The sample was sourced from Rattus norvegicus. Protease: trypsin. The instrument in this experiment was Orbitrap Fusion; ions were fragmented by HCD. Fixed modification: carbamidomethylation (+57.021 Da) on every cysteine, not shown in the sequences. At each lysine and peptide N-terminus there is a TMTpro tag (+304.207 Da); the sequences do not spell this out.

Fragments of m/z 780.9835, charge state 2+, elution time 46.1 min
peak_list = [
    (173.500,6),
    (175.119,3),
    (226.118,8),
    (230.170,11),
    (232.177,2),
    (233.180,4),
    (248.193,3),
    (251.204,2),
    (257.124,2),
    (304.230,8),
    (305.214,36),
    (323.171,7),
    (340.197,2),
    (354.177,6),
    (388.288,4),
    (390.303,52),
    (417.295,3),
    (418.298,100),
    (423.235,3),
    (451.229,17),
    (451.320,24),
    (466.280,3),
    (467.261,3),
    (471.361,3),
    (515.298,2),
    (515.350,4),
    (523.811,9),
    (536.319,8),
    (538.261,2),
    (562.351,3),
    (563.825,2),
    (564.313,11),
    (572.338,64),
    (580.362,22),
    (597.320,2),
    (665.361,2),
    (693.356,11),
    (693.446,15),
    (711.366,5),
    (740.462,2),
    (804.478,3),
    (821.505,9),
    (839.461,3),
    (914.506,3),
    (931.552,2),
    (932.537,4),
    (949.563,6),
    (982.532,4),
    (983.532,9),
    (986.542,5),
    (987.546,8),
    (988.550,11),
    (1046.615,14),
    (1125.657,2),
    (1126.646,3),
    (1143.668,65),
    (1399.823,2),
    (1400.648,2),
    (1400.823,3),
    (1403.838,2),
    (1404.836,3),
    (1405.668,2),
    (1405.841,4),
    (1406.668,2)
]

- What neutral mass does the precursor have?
  The calculation (m/z − 1.00728) × 2 returns 1559.952 Da.

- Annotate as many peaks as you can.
  y1 (451.320) | y2 (580.362) | y3 (693.446) | y4 (821.505) | y5 (949.563) | y6 (1046.615) | y6++ (523.811) | y7 (1143.668) | y7++ (572.338) | b1 (418.298) | b2 (515.350) | b4 (740.462) | y2-H2O (562.351) | y4-NH3 (804.478) | y5-H2O (931.552) | y5-NH3 (932.537) | y5-H2O++ (466.280) | y6-NH3++ (515.298) | y7-H2O (1125.657) | y7-NH3 (1126.646) | y7-NH3++ (563.825) | a1 (390.303) | int PQ (226.118) | int QQ (257.124) | int PPQ (323.171) | int PQQ (354.177) | int PPQQ (451.229) | int PQQI (467.261) | int PPQQI (564.313) | int PPQQIE (693.356) | whole tag (305.214)

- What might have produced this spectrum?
  LPPQQIEK
Posterior probability: 99%

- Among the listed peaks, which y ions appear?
  y1, y2, y3, y4, y5, y6 and y7.

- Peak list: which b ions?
  b1, b2 and b4.

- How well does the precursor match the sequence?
  The expected m/z is 780.9839, making the error -0.5 ppm.

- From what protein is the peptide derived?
  F-actin-capping protein subunit beta (Capzb, Q5XI32), residues 16 to 23.